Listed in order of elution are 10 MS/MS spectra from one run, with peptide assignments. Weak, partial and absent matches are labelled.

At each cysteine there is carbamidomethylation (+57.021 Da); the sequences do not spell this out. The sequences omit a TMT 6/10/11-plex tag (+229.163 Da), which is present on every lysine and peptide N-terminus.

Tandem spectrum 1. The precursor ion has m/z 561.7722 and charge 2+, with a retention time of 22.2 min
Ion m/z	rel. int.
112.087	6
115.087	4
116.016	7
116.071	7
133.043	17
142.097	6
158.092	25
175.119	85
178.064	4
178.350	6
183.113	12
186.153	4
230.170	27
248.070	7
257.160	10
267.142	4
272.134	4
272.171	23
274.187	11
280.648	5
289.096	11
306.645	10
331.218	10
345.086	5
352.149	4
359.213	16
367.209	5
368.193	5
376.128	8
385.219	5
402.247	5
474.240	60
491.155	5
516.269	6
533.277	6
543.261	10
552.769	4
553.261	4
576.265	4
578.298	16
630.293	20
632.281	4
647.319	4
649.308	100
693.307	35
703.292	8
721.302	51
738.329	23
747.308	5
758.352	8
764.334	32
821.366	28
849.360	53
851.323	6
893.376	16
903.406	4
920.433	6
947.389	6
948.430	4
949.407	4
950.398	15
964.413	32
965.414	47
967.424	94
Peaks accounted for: 112.09 [immonium R-NH3] | 133.04 [immonium C(cam)] | 158.09 [y1-NH3] | 175.12 [y1] | 230.17 [tag ion] | 248.07 [internal SC] | 257.16 [y2-NH3] | 274.19 [y2] | 289.10 [internal CQ] | 331.22 [a1] | 359.21 [b1] | 376.13 [internal SCQ] | 385.22 [y3-NH3] | 402.25 [y3] | 474.24 [b2] | 491.16 [internal DSCQ] | 533.28 [a3] | 543.26 [b3-H2O] | 552.77 [precursor-H2O²⁺] | 553.26 [precursor-NH3²⁺] | 632.28 [y5-NH3] | 649.31 [y5] | 693.31 [a4] | 703.29 [b4-H2O] | 721.30 [b4] | 747.31 [y6-NH3] | 764.33 [y6] | 821.37 [a5] | 849.36 [b5] | 920.43 [a6] | 948.43 [b6]
Call: EDSCQVR (prob. 95%)
Bonds covered: 5 of 6
Taxon: Homo sapiens
Cleavage: one end was not made by the enzyme

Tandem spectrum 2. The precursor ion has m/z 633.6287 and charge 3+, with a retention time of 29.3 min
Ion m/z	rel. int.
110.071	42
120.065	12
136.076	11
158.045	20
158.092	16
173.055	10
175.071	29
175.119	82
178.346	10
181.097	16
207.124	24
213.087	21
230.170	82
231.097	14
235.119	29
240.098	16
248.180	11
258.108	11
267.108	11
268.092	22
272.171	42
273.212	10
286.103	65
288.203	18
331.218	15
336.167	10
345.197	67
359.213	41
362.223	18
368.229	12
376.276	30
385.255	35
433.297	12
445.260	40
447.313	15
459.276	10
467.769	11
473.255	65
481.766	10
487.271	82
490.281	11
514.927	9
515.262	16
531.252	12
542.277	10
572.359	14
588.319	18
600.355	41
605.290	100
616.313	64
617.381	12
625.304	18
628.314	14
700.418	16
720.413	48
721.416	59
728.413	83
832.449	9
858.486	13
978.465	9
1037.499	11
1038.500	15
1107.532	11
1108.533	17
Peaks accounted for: 110.07 [immonium H] | 120.07 [y1] | 230.17 [tag ion] | 231.10 [y2-H2O] | 331.22 [a1] | 359.21 [b1] | 459.28 [a2] | 473.26 [b6-NH3²⁺] | 481.77 [b6²⁺] | 487.27 [b2] | 572.36 [a3] | 600.36 [b3] | 700.42 [a4] | 728.41 [b4]
Call: EQLQPHENGEGNSET with an M+1 precursor (prob. 80%)

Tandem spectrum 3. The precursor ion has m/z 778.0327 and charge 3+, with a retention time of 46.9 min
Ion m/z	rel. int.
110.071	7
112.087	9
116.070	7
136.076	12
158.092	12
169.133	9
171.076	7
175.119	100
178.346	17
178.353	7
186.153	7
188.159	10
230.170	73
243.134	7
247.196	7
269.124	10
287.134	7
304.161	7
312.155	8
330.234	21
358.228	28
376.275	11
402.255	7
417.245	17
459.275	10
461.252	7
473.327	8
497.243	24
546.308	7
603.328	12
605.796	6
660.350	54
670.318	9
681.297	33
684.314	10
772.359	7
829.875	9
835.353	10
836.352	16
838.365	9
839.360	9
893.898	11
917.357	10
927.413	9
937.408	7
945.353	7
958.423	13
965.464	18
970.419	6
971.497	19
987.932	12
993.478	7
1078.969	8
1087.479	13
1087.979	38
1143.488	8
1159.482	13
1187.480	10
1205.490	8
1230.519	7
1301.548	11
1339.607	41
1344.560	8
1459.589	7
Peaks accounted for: 112.09 [immonium R-NH3] | 136.08 [immonium Y] | 158.09 [y1-NH3] | 175.12 [y1] | 230.17 [tag ion] | 243.13 [internal EL] | 287.13 [y2-NH3] | 304.16 [y2] | 330.23 [a1] | 358.23 [b1] | 417.25 [y3] | 459.28 [b2] | 546.31 [b3] | 603.33 [b4] | 660.35 [b5] | 772.36 [precursor-NH3³⁺] | 893.90 [y16²⁺] | 937.41 [y17²⁺] | 965.46 [y7] | 987.93 [y18²⁺] | 993.48 [b8] | 1339.61 [y11] | 1459.59 [y12-NH3]
Call: QTSGGPVDASSEYQQELER with a sodium ion in place of a proton (+21.982 Da) (unlocalised) (prob. 90%)
Taxon: Homo sapiens

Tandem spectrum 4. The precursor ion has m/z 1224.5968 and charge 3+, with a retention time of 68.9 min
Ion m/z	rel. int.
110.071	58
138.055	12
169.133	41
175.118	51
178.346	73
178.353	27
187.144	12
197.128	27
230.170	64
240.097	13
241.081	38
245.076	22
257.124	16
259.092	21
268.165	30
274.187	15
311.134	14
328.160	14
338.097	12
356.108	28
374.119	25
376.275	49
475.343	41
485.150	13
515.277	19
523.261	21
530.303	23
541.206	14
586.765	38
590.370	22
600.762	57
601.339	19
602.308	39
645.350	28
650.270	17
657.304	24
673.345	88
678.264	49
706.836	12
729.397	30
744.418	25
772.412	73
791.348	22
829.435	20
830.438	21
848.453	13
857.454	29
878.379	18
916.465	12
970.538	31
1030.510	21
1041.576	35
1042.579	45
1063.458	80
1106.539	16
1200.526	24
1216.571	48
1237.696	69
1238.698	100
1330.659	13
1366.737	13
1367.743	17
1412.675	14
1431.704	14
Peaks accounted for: 175.12 [y1] | 230.17 [tag ion] | 268.17 [internal PVA] | 274.19 [y2] | 328.16 [internal QQA] | 356.11 [internal EED-H2O] | 374.12 [internal EED] | 515.28 [b3] | 530.30 [y4] | 601.34 [y5] | 602.31 [b4] | 645.35 [a5] | 673.35 [b5] | 729.40 [y6] | 744.42 [a6] | 772.41 [b6] | 829.44 [b7] | 830.44 [b7 isotope] | 857.45 [y7] | 916.47 [b8] | 970.54 [y8] | 1030.51 [b9] | 1041.58 [y9] | 1042.58 [y9 isotope] | 1216.57 [b11] | 1237.70 [y11] | 1238.70 [y11 isotope] | 1366.74 [y12] | 1367.74 [y12 isotope]
Call: GNNSAVGSNADLTIEEDEEEEPVALQQAQQVR with an M+2 precursor (prob. 99%)
Bonds covered: 18 of 31
Taxon: Mus musculus

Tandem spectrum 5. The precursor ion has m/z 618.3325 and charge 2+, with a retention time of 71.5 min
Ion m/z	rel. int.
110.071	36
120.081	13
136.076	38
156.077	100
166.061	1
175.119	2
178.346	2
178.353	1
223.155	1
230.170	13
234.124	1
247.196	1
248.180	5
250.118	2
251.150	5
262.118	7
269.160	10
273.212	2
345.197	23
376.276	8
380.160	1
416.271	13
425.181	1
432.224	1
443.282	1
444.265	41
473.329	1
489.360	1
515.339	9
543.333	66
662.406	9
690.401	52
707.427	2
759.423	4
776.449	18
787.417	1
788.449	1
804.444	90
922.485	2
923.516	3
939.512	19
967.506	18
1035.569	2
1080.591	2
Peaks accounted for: 110.07 [immonium H] | 120.08 [immonium F] | 136.08 [immonium Y] | 156.08 [y1] | 230.17 [tag ion] | 234.12 [internal FN-CO] | 251.15 [y2-H2O] | 262.12 [internal FN] | 269.16 [y2] | 345.20 [b1] | 416.27 [a2] | 425.18 [internal FNY] | 432.22 [y3] | 444.27 [b2] | 515.34 [a3] | 543.33 [b3] | 662.41 [a4] | 690.40 [b4] | 776.45 [a5] | 787.42 [b5-NH3] | 804.44 [b5] | 939.51 [a6] | 967.51 [b6] | 1080.59 [b7]
Call: DVVFNYLH (prob. 99%)
Bonds covered: 7 of 7
Taxon: Homo sapiens
Cleavage: one end was not made by the enzyme

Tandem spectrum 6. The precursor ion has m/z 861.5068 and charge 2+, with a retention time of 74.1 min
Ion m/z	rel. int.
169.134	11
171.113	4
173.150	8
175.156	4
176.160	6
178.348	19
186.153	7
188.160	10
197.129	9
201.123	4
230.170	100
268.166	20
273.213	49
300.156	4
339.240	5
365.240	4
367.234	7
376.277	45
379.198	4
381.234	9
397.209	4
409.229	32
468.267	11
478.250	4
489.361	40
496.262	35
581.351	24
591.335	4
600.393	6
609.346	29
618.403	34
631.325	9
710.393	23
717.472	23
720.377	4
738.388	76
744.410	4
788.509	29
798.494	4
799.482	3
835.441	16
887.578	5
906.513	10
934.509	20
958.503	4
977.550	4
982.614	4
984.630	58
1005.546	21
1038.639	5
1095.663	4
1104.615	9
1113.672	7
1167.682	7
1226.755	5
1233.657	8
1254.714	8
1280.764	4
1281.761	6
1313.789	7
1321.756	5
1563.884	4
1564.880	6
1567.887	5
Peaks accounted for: nothing assigned
Call: unassigned

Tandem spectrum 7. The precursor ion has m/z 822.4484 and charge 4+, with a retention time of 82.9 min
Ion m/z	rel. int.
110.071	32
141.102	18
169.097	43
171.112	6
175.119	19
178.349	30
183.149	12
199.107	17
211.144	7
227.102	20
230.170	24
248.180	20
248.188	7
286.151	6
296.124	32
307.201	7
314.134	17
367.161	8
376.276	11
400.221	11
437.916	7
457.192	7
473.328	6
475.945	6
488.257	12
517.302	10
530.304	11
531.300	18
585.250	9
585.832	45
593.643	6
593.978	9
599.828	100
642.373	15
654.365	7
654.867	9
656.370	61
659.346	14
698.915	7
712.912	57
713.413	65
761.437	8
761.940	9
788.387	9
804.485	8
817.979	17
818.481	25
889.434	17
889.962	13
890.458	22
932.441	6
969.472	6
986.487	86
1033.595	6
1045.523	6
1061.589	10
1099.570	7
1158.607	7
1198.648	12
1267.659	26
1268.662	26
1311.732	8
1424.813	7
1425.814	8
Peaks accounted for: 110.07 [immonium H] | 175.12 [y1] | 230.17 [tag ion] | 488.26 [y4] | 585.83 [b6²⁺] | 593.64 [b11³⁺] | 593.98 [b11³⁺ isotope] | 654.37 [b7²⁺] | 654.87 [b7²⁺ isotope] | 889.96 [b11²⁺] | 890.46 [b11²⁺ isotope] | 932.44 [y8] | 1045.52 [y9] | 1158.61 [y10]
Call: GKPNWEHLNEDLHVLITVEDAQNR with an M+1 precursor (prob. 80%)

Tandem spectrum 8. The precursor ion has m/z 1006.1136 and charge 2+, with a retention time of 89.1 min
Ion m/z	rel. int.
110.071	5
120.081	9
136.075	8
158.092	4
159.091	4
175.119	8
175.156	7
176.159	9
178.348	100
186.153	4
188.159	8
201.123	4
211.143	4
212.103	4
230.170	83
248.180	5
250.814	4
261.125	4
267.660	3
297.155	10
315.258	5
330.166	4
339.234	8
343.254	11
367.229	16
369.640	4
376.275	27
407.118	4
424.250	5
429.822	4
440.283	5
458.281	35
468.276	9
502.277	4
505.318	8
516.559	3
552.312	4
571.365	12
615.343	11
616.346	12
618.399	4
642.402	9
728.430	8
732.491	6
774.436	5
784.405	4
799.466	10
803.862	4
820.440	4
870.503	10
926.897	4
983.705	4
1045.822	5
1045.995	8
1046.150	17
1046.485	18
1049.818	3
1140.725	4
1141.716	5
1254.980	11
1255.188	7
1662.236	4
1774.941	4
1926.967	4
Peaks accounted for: 110.07 [immonium H] | 120.08 [immonium F] | 230.17 [tag ion] | 297.16 [internal PAQ] | 339.23 [a1] | 367.23 [b1] | 376.28 [y1] | 440.28 [a2] | 468.28 [b2] | 505.32 [y2] | 615.34 [b3] | 616.35 [b3 isotope] | 618.40 [y3] | 728.43 [b4] | 799.47 [b5] | 870.50 [b6] | 1140.73 [y8]
Call: HTFLAAPAQLLLEK with an M+1 precursor (prob. 99%)
Bonds covered: 9 of 13

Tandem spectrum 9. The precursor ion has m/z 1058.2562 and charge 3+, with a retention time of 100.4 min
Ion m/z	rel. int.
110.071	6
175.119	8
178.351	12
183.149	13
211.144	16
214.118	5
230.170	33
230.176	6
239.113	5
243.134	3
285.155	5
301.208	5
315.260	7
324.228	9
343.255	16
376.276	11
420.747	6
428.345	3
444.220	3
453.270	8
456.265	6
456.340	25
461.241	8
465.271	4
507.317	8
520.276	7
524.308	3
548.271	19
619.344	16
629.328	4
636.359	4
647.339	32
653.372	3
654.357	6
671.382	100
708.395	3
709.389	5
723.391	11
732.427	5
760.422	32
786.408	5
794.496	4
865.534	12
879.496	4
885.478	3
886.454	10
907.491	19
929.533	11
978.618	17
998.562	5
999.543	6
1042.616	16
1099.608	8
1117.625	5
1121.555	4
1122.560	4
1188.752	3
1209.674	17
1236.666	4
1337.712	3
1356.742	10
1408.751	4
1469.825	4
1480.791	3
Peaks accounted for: 110.07 [immonium H] | 175.12 [y1] | 230.17 [tag ion] | 315.26 [a1] | 324.23 [internal LPL] | 343.26 [b1] | 428.35 [a2] | 444.22 [y4-NH3] | 453.27 [internal PLLE] | 456.34 [b2] | 461.24 [y4] | 524.31 [internal PLLEA] | 653.37 [y6-H2O] | 654.36 [y6-NH3] | 671.38 [y6] | 786.41 [y7] | 794.50 [b6-CH4SO] | 865.53 [b7-CH4SO] | 885.48 [y8] | 929.53 [b7] | 978.62 [b8-CH4SO] | 998.56 [y9] | 1042.62 [b8] | 1099.61 [y10] | 1188.75 [b10-CH4SO] | 1236.67 [y11] | 1337.71 [y12] | 1408.75 [y13]
Call: LLPM[Oxidation]GTALPLLEAQAATHTLVDPITGQR (prob. 85%) or LLP[Oxidation]MGTALPLLEAQAATHTLVDPITGQR (prob. 15%)
These differ only in where the modification sits.
Bonds covered: 14 of 27
Taxon: Homo sapiens
Cleavage: one end was not made by the enzyme

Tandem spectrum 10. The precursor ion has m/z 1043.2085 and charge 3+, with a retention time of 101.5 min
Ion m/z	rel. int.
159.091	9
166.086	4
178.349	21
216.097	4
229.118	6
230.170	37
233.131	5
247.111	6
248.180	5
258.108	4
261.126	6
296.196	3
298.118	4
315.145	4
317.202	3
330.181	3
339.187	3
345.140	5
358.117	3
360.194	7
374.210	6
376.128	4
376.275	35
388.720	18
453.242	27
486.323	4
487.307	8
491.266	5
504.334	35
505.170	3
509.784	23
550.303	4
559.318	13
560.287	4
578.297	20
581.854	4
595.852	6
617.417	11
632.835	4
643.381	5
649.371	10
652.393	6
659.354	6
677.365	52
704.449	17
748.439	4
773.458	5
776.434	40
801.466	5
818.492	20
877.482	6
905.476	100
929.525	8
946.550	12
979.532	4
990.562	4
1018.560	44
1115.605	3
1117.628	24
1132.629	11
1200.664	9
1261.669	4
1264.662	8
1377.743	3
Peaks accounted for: 159.09 [immonium W] | 216.10 [internal SQ] | 229.12 [internal VE] | 230.17 [tag ion] | 233.13 [internal M[Oxidation]L-CO] | 247.11 [internal VM[Oxidation]] | 258.11 [internal QE] | 261.13 [internal M[Oxidation]L] | 315.15 [internal WQ] | 317.20 [b1] | 345.14 [internal SQE] | 358.12 [internal CSQ-H2O] | 360.19 [internal LVM[Oxidation]] | 374.21 [internal M[Oxidation]LL] | 376.13 [internal CSQ] | 376.28 [y1] | 486.32 [y2-H2O] | 487.31 [y2-NH3] | 491.27 [b3] | 504.33 [y2] | 505.17 [internal CSQE] | 550.30 [a4] | 560.29 [b4-H2O] | 578.30 [b4] | 617.42 [y3] | 649.37 [a5] | 659.35 [b5-H2O] | 677.37 [b5] | 704.45 [y4] | 748.44 [a6] | 776.43 [b6] | 801.47 [y5-NH3] | 818.49 [y5] | 877.48 [a7] | 905.48 [b7] | 929.53 [y6-NH3] | 946.55 [y6] | 990.56 [a8] | 1018.56 [b8] | 1115.61 [y7-NH3] | 1117.63 [b9] | 1132.63 [y7] | 1200.66 [b10-CH4SO] | 1261.67 [y8] | 1264.66 [b10] | 1377.74 [b11]
Call: SSSSVVELVM[Oxidation]LLCSQEWQNSIQK with an M+1 precursor (prob. 95%)
Bonds covered: 18 of 22

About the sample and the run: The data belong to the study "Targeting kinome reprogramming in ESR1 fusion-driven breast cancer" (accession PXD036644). Species listed for the study: Homo sapiens and Mus musculus. Cryo-pulverized tumors lysed in 8M urea, LysC/trypsin digested, TMT11 labelled, high-pH RP fractionated (96 to 25 fractions); Fe-NTA phosphopeptide enrichment; Easy-nLC 1200 with Orbitrap Fusion Lumos, HCD. Sample conditions: material: patient-derived xenograft tumor; clinical group: ER-positive breast cancer; fraction: 04. Digestion: trypsin. Fragmented using HCD.